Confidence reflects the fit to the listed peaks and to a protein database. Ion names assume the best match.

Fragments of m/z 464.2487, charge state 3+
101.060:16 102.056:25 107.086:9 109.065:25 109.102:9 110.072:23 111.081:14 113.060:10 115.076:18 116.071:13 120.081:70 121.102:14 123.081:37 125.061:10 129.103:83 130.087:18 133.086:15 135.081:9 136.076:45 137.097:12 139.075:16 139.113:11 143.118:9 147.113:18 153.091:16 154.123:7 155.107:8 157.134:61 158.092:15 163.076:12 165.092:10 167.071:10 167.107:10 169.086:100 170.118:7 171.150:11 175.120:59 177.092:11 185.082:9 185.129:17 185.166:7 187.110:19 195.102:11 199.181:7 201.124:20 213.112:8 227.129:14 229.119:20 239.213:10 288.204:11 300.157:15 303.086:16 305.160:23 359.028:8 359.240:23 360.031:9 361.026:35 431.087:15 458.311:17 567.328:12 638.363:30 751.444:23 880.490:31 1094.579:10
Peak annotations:
120.081	imm(F)
175.120	y1
638.363	y10++
102.056	imm(E)
187.110	a2
158.092	y1-NH3
288.204	y2
Leading candidate: DVIEDLDRFIR 90%
Molecular formula: C61H99N17O20
Precursor error: -0.7 ppm
Intensity explained: 18%
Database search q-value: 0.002
Measured neutral mass: 1389.724 Da
Order taken from the database: V2-F9

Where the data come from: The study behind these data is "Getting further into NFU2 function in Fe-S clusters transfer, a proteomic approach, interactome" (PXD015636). The sample was prepared from Arabidopsis thaliana. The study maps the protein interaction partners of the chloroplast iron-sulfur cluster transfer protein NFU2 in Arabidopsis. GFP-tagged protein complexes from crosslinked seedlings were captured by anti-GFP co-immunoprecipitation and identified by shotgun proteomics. Experimental condition: material: aerial tissues of seedlings; time: 2 weeks old; extract: anti-GFP co-immunoprecipitation after formaldehyde crosslinking. Protease for the digest: trypsin. Measured on Q Exactive. These are deconvoluted peaks, so an ion of higher charge, the precursor included, can appear at its 1+ m/z.